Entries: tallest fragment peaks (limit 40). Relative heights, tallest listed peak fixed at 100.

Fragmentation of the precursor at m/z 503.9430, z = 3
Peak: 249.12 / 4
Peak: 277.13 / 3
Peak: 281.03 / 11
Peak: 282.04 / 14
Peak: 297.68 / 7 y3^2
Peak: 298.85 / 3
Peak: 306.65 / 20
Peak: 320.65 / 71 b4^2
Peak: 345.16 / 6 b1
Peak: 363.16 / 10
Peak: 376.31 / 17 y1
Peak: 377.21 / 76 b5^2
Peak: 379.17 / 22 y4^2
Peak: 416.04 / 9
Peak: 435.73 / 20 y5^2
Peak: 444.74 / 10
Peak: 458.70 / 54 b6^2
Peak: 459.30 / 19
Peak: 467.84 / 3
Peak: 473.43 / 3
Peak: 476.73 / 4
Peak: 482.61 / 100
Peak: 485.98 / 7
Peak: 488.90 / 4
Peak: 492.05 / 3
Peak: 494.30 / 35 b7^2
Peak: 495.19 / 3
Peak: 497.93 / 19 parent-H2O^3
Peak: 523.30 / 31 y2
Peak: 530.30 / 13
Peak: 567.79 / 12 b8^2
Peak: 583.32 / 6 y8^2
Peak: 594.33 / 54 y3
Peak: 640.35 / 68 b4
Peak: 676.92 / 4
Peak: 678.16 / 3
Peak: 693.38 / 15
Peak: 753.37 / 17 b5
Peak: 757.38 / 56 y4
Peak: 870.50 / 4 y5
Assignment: (tmt)-DTGHIYAM(ox)K(tmt) - very high, 99%
PTMs: a TMT 6/10/11-plex tag on the N-terminus, oxidation on M8 and a TMT 6/10/11-plex tag on K9
Chemical formula: C61[13C]8H110N14[15N]2O19S
Calculated mass: 1508.8063 Da
Precursor mass error: +0.6 ppm
Bonds covered: 6 of 8
Source protein: Serine/threonine-protein kinase 38-like (STK38L, Q9Y2H1)
Measured neutral mass: 1508.807 Da
Residues the ladder does not order: T2-H4

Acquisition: This sample is of Homo sapiens origin. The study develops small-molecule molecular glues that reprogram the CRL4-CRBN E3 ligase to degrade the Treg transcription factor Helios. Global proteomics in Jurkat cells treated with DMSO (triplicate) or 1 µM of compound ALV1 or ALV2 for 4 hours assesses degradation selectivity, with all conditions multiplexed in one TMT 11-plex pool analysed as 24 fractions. Digestion of the proteins employed trypsin. MS/MS on Orbitrap Fusion Lumos, fragmentation by CID. Fragments were measured at unit resolution, so match them within 0.5 m/z.